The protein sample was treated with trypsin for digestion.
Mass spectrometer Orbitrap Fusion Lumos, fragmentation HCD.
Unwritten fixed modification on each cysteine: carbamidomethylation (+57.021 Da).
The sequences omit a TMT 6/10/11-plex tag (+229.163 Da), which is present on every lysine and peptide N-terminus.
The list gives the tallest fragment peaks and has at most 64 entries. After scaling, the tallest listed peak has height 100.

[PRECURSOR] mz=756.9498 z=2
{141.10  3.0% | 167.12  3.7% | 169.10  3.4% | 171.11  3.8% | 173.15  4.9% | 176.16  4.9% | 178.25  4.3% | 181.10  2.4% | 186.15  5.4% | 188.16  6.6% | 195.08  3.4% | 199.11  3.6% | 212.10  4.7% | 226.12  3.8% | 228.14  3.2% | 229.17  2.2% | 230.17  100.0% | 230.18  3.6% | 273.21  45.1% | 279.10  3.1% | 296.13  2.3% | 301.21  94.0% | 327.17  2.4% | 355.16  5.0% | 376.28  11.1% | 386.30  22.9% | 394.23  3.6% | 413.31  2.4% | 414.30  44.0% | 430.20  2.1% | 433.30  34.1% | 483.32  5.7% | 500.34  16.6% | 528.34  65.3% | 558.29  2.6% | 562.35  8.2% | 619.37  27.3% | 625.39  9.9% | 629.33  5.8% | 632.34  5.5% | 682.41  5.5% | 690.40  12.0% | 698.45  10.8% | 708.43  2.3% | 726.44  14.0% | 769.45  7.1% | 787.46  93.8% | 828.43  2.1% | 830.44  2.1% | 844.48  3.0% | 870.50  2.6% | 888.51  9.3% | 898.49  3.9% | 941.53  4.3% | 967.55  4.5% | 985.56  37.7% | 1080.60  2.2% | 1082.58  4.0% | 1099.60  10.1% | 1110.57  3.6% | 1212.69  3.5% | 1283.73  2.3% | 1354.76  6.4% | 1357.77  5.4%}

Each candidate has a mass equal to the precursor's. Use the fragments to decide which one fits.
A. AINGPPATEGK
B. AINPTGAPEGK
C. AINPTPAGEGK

C, that is, AINPTPAGEGK. The counts of b and y ions that match are 11 for A, 15 for B and 17 for C.

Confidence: 0.99
Ion assignments: 230.17 = whole tag, 301.21 = b1, 787.46 = y6, 528.34 = b3, 273.21 = a1, 414.30 = b2, 985.56 = y8, 433.30 = y2, 619.37 = y4, 386.30 = a2, 500.34 = a3, 726.44 = b5, 690.40 = y5, 376.28 = y1, 698.45 = a5, 1099.60 = y9, 625.39 = b4, 888.51 = y7, 562.35 = y3, 769.45 = y6-H2O, 355.16 = internal PAGE, 212.10 = internal NP, 967.55 = y8-H2O, 1082.58 = y9-NH3, 226.12 = internal PAG, 171.11 = internal PT-CO, 394.23 = y6^2+, 199.11 = internal PT, 1212.69 = y10, 169.10 = internal PA, 228.14 = internal IN, 141.10 = internal PA-CO, 870.50 = y7-H2O, 181.10 = internal PT-H2O, 327.17 = internal TPAG, 708.43 = b5-H2O, 1080.60 = b9